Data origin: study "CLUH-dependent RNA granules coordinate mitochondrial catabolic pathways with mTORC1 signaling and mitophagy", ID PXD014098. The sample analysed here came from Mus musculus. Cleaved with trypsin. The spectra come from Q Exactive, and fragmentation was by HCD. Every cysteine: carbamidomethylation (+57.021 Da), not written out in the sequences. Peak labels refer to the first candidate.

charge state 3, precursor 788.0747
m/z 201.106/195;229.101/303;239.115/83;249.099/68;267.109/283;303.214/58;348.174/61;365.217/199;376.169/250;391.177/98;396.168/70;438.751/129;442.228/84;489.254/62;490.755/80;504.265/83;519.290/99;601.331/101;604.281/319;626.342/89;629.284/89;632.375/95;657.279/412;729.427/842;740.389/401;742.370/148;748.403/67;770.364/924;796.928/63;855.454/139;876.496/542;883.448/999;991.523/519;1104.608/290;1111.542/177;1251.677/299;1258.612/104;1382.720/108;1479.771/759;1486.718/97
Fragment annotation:
201.106,int. PM-CO
229.101,int. PM
239.115,a2
249.099,b2-H2O
267.109,b2
303.214,y2
365.217,y6(2+)
376.169,int. PMF
391.177,int. FGW
396.168,b3-H2O
438.751,y7(2+)
442.228,b7(2+)
489.254,int. IPMF
490.755,b8(2+)
504.265,int. FGWI
519.290,y4
604.281,int. PMFLD
626.342,y10(2+)
629.284,a5
632.375,y5
657.279,b5
729.427,y6
740.389,y12(2+)
742.370,a6
770.364,b6
796.928,y13(2+)
855.454,a7
876.496,y7
883.448,b7
991.523,y8
1104.608,y9
1111.542,b9
1251.677,y10
1258.612,b10
1382.720,y11
1479.771,y12
1486.718,b12
Hits: {"HEFGWIIPMFLDFPLSERK": "almost certain"}
Calculated mass: 2361.1980 Da | Mass error: +1.8 ppm | Source protein: Liver carboxylesterase 1 (Ces1, Q8VCC2) | Neutral mass: 2361.202 Da | Residues the ladder does not order: H1-E2, F3-W5, S16-E17, R18-K19